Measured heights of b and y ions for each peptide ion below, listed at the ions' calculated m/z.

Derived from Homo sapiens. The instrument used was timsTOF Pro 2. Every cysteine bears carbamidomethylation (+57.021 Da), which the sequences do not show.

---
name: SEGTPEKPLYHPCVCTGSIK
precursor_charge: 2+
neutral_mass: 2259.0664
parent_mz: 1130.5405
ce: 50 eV
peak_list:
  404.250: 872  # y4
  505.298: 745  # y5
  665.329: 999  # y6
  729.341: 818  # b7
  826.394: 481  # b8
  1021.481: 999  # y9
  1102.542: 608  # b10

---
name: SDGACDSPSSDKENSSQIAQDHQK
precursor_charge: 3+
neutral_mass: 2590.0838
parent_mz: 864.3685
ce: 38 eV
peak_list:
  331.125: 782  # b4
  412.230: 608  # y3
  491.155: 434  # b5
  527.257: 658  # y4
  571.283: 899  # y10²⁺
  655.316: 980  # y5
  693.214: 335  # b7
  726.353: 502  # y6
  814.387: 794  # y14²⁺
  839.437: 577  # y7
  901.419: 701  # y16²⁺
  949.946: 372  # y17²⁺
  993.462: 862  # y18²⁺
  1050.975: 999  # y19²⁺
  1054.528: 521  # y9
  1130.990: 596  # y20²⁺
  1141.560: 391  # y10

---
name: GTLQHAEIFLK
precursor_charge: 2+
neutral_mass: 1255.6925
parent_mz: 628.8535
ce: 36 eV
peak_list:
  260.197: 262  # y2
  400.219: 138  # b4
  407.265: 154  # y3
  520.349: 567  # y4
  537.278: 427  # b5
  608.315: 301  # b6
  649.392: 171  # y5
  720.429: 442  # y6
  737.358: 529  # b7
  850.442: 999  # b8
  857.488: 161  # y7
  985.547: 303  # y8
  997.510: 197  # b9
  1098.631: 144  # y9
  1110.594: 93  # b10

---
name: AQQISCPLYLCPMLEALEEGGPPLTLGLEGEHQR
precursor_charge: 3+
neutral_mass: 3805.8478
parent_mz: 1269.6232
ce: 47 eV
peak_list:
  328.162: 690  # b3
  441.246: 999  # b4
  528.278: 406  # b5
  626.300: 329  # y5
  688.308: 709  # b6
  723.889: 593  # y13²⁺
  755.343: 470  # y6
  898.445: 496  # b8
  1002.013: 728  # y19²⁺
  1038.533: 445  # y9
  1061.508: 277  # b9
  1174.593: 206  # b10
  1334.623: 348  # b11
  1560.281: 619  # y28²⁺
  1560.813: 638  # y15
  1683.812: 599  # y30²⁺

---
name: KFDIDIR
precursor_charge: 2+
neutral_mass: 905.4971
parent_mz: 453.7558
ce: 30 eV
peak_list:
  288.203: 956  # y2
  403.230: 617  # y3
  516.314: 679  # y4
  619.309: 407  # b5
  631.341: 999  # y5
  778.409: 450  # y6

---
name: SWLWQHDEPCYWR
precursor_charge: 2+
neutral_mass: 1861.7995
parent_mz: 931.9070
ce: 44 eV
peak_list:
  274.119: 767  # b2
  387.203: 999  # b3
  524.262: 830  # y3
  573.282: 844  # b4
  701.341: 352  # b5
  781.345: 443  # y5
  910.388: 774  # y6
  953.426: 408  # b7
  1025.415: 359  # y7
  1082.469: 668  # b8
  1162.474: 591  # y8

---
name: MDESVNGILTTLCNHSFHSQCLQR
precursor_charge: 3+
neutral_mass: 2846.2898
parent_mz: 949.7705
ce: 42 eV
peak_list:
  376.117: 650  # b3
  463.149: 435  # b4
  538.259: 582  # y8²⁺
  562.218: 533  # b5
  576.292: 668  # y4
  650.304: 815  # y10²⁺
  676.261: 447  # b6
  707.326: 454  # y11²⁺
  733.282: 705  # b7
  787.341: 662  # y12²⁺
  791.383: 975  # y6
  843.385: 496  # b15²⁺
  843.883: 815  # y13²⁺
  846.366: 484  # b8
  894.407: 460  # y14²⁺
  928.442: 533  # y7
  944.931: 668  # y15²⁺
  959.450: 772  # b9
  1001.473: 656  # y16²⁺
  1058.015: 588  # y17²⁺
  1060.498: 196  # b10
  1086.526: 638  # y18²⁺
  1136.510: 791  # b20²⁺
  1143.547: 380  # y19²⁺
  1162.542: 460  # y9
  1236.597: 999  # y21²⁺
  1299.601: 153  # y10
  1358.632: 650  # y23²⁺
  1573.675: 165  # y12

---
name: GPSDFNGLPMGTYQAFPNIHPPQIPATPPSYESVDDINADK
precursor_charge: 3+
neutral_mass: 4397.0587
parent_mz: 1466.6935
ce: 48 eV
peak_list:
  333.177: 804  # y3
  560.304: 762  # y5
  675.331: 982  # y6
  788.357: 999  # b8
  1465.642: 279  # b14

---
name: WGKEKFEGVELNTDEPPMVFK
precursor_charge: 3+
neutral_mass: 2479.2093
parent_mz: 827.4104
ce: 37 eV
peak_list:
  645.824: 910  # y11²⁺
  710.345: 999  # y12²⁺
  718.396: 678  # y6
  881.918: 616  # b15²⁺
  905.452: 766  # b7
  990.493: 363  # y17²⁺
  1061.542: 452  # b9
  1063.513: 794  # y9
  1094.025: 725  # b19²⁺
  1119.062: 657  # y19²⁺
  1190.584: 527  # b10

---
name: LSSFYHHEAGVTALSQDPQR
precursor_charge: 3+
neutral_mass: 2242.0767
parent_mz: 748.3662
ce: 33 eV
peak_list:
  303.178: 426  # y2
  365.678: 675  # y6²⁺
  400.230: 569  # y3
  501.227: 638  # b8²⁺
  508.262: 768  # y9²⁺
  515.257: 833  # y4
  536.746: 458  # b9²⁺
  557.796: 550  # y10²⁺
  565.257: 999  # b10²⁺
  598.287: 379  # b5
  614.791: 629  # b11²⁺
  621.826: 472  # y12²⁺
  643.316: 689  # y5
  665.315: 800  # b12²⁺
  700.833: 666  # b13²⁺
  730.348: 930  # y6
  735.346: 426  # b6
  754.876: 449  # y14²⁺
  757.375: 449  # b14²⁺
  800.891: 671  # b15²⁺
  843.432: 407  # y7
  872.405: 435  # b7
  904.937: 569  # y16²⁺
  914.469: 883  # y8
  922.434: 347  # b17²⁺
  1015.517: 564  # y9
  1021.988: 361  # y18²⁺
  1065.504: 462  # y19²⁺
  1114.585: 333  # y10
  1129.506: 153  # b10
  1171.607: 231  # y11
  1228.575: 125  # b11
  1242.644: 264  # y12
  1329.622: 227  # b12
  1400.659: 83  # b13

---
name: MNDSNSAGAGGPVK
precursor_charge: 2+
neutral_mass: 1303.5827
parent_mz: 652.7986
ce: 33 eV
peak_list:
  400.255: 509  # y4
  448.150: 794  # b4
  457.277: 999  # y5
  528.314: 589  # y6
  562.193: 522  # b5
  585.336: 906  # y7
  656.373: 734  # y8
  857.448: 397  # y10
  944.480: 450  # y11
  1059.506: 873  # y12
  1173.549: 635  # y13

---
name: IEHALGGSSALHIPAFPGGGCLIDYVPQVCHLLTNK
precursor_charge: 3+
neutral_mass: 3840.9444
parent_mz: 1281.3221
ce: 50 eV
peak_list:
  380.193: 914  # b3
  736.390: 483  # y12²⁺
  765.389: 719  # b8
  1015.499: 694  # b21²⁺
  1036.542: 593  # b11
  1072.535: 940  # y19²⁺
  1209.641: 762  # y10
  1278.641: 999  # y23²⁺
  1286.685: 406  # b13
  1317.163: 652  # b26²⁺

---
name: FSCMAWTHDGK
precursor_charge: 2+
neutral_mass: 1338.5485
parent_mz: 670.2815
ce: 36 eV
peak_list:
  319.161: 413  # y3
  395.138: 461  # b3
  456.220: 598  # y4
  526.179: 218  # b4
  557.268: 664  # y5
  597.216: 254  # b5
  743.347: 536  # y6
  814.384: 999  # y7
  945.425: 362  # y8
  1105.455: 147  # y9
  1136.429: 138  # b9
  1192.487: 105  # y10
  1193.450: 126  # b10